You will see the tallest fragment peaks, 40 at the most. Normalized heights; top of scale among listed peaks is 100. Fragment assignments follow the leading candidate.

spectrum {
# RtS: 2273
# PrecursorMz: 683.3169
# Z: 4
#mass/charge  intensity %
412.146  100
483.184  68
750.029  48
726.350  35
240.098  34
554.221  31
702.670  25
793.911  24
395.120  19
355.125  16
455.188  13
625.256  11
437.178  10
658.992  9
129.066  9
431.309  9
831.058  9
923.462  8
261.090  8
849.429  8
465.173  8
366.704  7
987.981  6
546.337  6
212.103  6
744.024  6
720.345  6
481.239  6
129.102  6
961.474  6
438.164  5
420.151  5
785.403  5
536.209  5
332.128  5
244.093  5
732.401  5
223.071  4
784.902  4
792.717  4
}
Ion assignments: 431.31 y3 +RKK; 546.34 y4 +D; 732.40 y6 +AD; 366.70 y6^2; 961.47 y9 +GGD; 481.24 y9^2; 793.91 y15^2; 923.46 y17^2 +MQ; 987.98 y18^2 +E; 658.99 y18^3; 702.67 y19^3 +M; 726.35 y20^3 +A; 750.03 y21^3 +A; 792.72 y23^3 +GA; 831.06 y24^3 +D; 240.10 b2 +[Gln->pyro-Glu]-QQ; 355.13 b3 +D; 412.15 b4 +G; 483.18 b5 +A; 554.22 b6 +A; 625.26 b7 +A; 129.10 y1-H2O; 784.90 y15-H2O^2; 785.40 y15-NH3^2; 849.43 y16-NH3^2; 223.07 b2-NH3; 395.12 b4-NH3; 465.17 b5-H2O; 536.21 b6-H2O; 212.10 a2; 455.19 a5; 129.07 internal-GA; 244.09 internal-QD; 261.09 internal-ME; 332.13 internal-AME
Sequences that fit:
- [Gln->pyro-Glu]-QQDGAAAMEMQPLKSAEGGDADDRKK (99%)
Modifications: cyclisation to pyroglutamate on the N-terminus
Molecular formula: C110H180N34O43S2
Calculated monoisotopic mass: 2729.2385 Da
Matched intensity: 95%
Backbone bonds with an ion: 13 of 25
Species: Homo sapiens
Residues the ladder does not order: Q1-Q2, M10-Q11, P12-E17, G18-D20, A21-D22, R24-K26

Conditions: The sample under study is from Homo sapiens. Digestion enzyme: trypsin. Precursors were fragmented using HCD.